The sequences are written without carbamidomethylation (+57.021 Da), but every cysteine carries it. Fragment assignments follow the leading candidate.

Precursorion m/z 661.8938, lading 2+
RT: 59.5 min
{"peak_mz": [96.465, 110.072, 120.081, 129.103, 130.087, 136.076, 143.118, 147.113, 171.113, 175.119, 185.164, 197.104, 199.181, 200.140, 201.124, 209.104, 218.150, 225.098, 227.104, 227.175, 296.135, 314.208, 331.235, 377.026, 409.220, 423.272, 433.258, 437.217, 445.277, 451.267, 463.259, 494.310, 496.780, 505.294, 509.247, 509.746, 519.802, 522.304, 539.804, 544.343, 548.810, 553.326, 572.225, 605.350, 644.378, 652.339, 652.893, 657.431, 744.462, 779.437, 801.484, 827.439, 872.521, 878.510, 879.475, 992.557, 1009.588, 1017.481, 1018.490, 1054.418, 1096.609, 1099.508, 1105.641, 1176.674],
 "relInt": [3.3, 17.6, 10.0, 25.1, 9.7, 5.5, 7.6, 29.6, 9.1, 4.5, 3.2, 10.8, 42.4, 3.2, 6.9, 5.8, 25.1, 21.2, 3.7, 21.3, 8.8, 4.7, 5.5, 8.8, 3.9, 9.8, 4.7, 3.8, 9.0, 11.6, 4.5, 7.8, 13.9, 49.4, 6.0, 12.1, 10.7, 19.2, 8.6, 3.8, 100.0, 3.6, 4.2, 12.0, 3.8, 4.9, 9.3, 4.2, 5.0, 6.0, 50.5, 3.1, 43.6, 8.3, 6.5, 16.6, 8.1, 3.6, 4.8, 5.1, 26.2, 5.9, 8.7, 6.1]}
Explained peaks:
imm(H): 110.072
y1-H2O: 129.103
y1-NH3: 130.087
y1: 147.113
int SH-CO: 197.104
a2: 199.181
y2-H2O: 200.140
y2-NH3: 201.124
int HA: 209.104
y2: 218.150
int SH: 225.098
b2: 227.175
int SHA: 296.135
b3: 314.208
y3: 331.235
int ISHA: 409.220
a4: 423.272
b4-H2O: 433.258
y4: 445.277
b4: 451.267
a5: 494.310
b10²⁺: 496.780
y10²⁺: 505.294
b5: 522.304
y11-H2O²⁺: 539.804
y5: 544.343
y11²⁺: 548.810
b11²⁺: 553.326
y12²⁺: 605.350
prec-H2O²⁺: 652.893
y6: 657.431
y7: 744.462
b8: 779.437
y8: 801.484
y9: 872.521
b9: 878.510
b10: 992.557
y10: 1009.588
y11: 1096.609
b11: 1105.641
b12: 1176.674
Sequences that fit:
- LISHAGSLVNLAK, near certain, 99%
Molecular formula: C59H103N17O17; Calculated mass: 1321.7718 Da; Matched intensity: 84%; Bonds covered: 12 of 12; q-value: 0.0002; Measured neutral mass: 1321.773 Da

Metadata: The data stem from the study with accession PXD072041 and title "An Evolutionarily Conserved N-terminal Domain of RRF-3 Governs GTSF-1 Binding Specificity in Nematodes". The study covers Caenorhabditis briggsae and Pristionchus pacificus. Sample details: material: whole animals (gravid adults); genotype: wild type; treatment: IgG control (rabbit IgG); time: adult; extract: immunoprecipitation. Protein cleavage by trypsin. Measured on Q Exactive Plus (HCD).